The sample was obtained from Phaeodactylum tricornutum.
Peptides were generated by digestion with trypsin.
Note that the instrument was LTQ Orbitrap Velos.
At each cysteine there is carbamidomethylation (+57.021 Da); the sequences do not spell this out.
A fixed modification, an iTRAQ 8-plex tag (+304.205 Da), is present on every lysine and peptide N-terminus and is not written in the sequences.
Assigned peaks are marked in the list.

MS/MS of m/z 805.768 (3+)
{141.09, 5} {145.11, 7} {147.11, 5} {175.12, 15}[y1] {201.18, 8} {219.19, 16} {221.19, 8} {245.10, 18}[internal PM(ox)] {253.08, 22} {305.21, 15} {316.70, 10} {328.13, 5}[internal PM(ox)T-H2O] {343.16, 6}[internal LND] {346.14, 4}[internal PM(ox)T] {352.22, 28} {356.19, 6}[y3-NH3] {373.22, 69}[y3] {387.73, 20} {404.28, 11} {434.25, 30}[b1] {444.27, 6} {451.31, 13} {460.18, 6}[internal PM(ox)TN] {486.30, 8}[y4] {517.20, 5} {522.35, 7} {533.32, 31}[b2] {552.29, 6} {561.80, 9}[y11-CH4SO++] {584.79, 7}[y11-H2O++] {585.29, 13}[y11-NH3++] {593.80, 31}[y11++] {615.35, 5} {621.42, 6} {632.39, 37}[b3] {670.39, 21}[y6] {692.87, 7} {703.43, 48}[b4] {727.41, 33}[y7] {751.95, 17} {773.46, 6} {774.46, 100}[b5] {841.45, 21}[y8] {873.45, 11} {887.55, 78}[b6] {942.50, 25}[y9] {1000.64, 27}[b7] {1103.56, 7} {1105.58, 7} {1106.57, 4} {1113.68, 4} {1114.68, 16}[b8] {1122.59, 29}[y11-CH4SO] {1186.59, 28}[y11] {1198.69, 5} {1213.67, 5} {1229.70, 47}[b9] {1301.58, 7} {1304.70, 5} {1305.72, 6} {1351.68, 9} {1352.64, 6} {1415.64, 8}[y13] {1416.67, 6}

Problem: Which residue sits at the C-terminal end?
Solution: R, that is, arginine.

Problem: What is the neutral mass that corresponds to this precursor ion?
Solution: 2414.282 Da, where the mass equals 3 times (m/z − 1.00728).

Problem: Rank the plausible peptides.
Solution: EVVAALLNDPM(ox)TNGPSLPTR [0.99]